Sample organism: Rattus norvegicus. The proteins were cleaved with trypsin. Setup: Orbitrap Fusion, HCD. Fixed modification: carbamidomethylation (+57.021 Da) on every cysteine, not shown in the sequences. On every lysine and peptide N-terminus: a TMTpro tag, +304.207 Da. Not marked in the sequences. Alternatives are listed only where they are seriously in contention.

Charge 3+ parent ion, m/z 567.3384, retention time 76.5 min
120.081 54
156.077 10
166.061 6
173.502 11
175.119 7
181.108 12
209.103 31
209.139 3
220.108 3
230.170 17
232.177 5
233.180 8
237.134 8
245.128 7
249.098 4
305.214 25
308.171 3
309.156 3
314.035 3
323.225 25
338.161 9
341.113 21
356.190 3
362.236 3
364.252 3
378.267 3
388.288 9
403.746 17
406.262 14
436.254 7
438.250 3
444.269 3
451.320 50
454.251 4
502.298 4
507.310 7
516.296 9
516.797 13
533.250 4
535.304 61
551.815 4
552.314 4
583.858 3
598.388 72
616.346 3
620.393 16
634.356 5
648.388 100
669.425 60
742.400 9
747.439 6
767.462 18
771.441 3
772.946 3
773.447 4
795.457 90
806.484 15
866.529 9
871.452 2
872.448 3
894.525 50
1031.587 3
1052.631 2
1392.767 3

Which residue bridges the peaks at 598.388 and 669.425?
The gap amounts to 71.037; the matching residue is alanine (A) at residue mass 71.037.

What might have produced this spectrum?
TELFVHAFK [99%]

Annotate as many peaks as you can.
{"120.081": "imm F", "181.108": "int. HA-CO", "209.103": "int. HA", "209.139": "int. VH-CO", "237.134": "int. VH", "305.214": "whole tag", "308.171": "int. VHA", "378.267": "a1", "403.746": "y4^2+", "406.262": "b1", "451.320": "y1", "507.310": "a2", "516.296": "b6^2+", "535.304": "b2", "551.815": "b7^2+", "552.314": "b7^2+ M+1", "598.388": "y2", "616.346": "b8-H2O^2+", "620.393": "a3", "648.388": "b3", "669.425": "y3", "767.462": "a4", "795.457": "b4", "806.484": "y4", "866.529": "a5", "894.525": "b5", "1031.587": "b6"}

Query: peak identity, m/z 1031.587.
m/z 1031.587, ion b6, the first 6 residues (TELFVH), charge 1+.

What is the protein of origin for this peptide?
Type II inositol 3,4-bisphosphate 4-phosphatase (Inpp4b, Q9QWG5), residues 454 to 462.